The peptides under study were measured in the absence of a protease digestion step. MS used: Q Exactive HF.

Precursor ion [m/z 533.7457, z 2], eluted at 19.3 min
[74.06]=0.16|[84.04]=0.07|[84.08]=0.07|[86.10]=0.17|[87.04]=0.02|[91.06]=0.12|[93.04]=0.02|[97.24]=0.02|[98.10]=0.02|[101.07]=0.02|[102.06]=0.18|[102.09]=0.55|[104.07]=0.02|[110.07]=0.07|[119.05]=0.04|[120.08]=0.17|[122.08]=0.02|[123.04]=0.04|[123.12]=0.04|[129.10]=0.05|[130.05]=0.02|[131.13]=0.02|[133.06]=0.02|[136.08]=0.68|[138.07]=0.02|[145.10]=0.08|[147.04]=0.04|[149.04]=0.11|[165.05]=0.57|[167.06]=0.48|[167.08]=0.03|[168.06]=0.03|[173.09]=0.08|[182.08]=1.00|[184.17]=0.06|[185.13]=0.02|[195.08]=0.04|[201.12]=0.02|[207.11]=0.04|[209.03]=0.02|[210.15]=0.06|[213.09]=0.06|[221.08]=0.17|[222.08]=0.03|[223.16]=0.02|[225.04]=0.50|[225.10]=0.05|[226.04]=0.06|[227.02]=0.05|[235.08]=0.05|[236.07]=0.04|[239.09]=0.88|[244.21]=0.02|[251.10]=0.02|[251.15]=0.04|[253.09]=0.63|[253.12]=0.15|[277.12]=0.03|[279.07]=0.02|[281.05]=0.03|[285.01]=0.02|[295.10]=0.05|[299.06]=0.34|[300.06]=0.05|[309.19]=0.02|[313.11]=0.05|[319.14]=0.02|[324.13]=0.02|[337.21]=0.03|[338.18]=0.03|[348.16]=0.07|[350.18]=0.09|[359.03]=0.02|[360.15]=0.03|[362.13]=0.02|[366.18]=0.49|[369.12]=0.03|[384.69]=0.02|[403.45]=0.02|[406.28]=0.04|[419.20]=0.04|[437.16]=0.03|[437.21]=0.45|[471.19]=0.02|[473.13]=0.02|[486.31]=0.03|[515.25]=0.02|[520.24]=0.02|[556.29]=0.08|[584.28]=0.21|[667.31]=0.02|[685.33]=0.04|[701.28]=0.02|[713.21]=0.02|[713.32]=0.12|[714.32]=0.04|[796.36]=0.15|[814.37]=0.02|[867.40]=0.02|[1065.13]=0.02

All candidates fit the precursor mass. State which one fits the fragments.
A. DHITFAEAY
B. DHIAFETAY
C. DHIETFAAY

Choose B, DHIAFETAY. How many b and y ions does each candidate match? 6 for A, 8 for B and 5 for C.

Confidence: 0.99
Peak identities: 74.06 is T immonium; 84.04 is E-H2O immonium; 86.10 is L/I immonium; 102.06 is E immonium; 110.07 is H immonium; 120.08 is F immonium; 136.08 is Y immonium; 145.10 is internal TA-CO; 173.09 is internal TA; 182.08 is y1; 185.13 is internal IA; 223.16 is internal HI-CO; 225.10 is a2; 235.08 is b2-H2O; 251.15 is internal HI; 253.09 is b2; 253.12 is y2; 277.12 is internal FE; 338.18 is a3; 348.16 is b3-H2O; 366.18 is b3; 419.20 is b4-H2O; 437.21 is b4; 556.29 is a5; 584.28 is b5; 685.33 is a6; 713.32 is b6; 796.36 is b7-H2O; 814.37 is b7; 867.40 is b8-H2O